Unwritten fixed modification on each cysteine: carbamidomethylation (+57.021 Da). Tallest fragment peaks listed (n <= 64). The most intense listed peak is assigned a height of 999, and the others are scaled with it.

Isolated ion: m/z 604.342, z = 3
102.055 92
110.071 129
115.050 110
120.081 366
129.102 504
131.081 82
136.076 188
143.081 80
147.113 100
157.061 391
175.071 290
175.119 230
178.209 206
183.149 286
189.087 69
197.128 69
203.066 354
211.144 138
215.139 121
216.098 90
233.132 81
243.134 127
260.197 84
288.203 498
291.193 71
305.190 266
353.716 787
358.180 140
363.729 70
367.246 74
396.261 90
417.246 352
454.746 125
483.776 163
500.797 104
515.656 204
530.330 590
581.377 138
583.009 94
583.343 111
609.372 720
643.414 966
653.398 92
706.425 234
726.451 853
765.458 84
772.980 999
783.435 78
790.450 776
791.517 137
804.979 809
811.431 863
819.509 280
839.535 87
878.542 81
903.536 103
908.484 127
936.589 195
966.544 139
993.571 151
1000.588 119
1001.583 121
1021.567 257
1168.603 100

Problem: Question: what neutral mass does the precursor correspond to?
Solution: Subtract 1.00728 from the m/z and multiply the result by 3: 1810.004 Da.

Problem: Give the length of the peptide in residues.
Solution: 15 amino acid residues.

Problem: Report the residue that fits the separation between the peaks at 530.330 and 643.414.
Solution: A residue mass of 113.084, that of leucine or isoleucine (L/I), matches the observed gap of 113.084.

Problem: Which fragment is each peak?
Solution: 175.119 y1 | 288.203 y2 | 417.246 y3 | 530.330 y4 | 643.414 y5 | 790.450 y6 | 903.536 y7 | 1000.588 y8 | 500.797 y8++ | 804.979 y13++ | 203.066 b2 | 811.431 b7 | 908.484 b8 | 454.746 b8++ | 1021.567 b9 | 1168.603 b10 | 726.451 y6-CH4SO | 839.535 y7-CH4SO | 936.589 y8-CH4SO | 772.980 y13-CH4SO++ | 175.071 a2 | 783.435 a7 | 993.571 a9 | 583.009 parent-CH4SO+++ | 183.149 int(PI-CO) | 211.144 int(PI) | 215.139 int(LE-CO) | 243.134 int(LE) | 358.180 int(PIM[+15.9949]) | 367.246 int(PIR) | 609.372 int(PIRLE) | 706.425 int(PIRLEP) | 102.055 E immonium | 583.343 parent-CH4SO+++ M+1 | 1001.583 y8 M+1

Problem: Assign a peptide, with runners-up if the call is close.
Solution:
1) SDPIRLEPIM[+15.9949]LLEIR | near certain, 99%

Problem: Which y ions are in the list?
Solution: y1, y2, y3, y4, y5, y6, y7, y8 and y13.

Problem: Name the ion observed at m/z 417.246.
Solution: The peak at m/z 417.246 belongs to y3, i.e. the last 3 residues (EIR), charge 1+.

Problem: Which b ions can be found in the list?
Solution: b2, b7, b8, b9 and b10.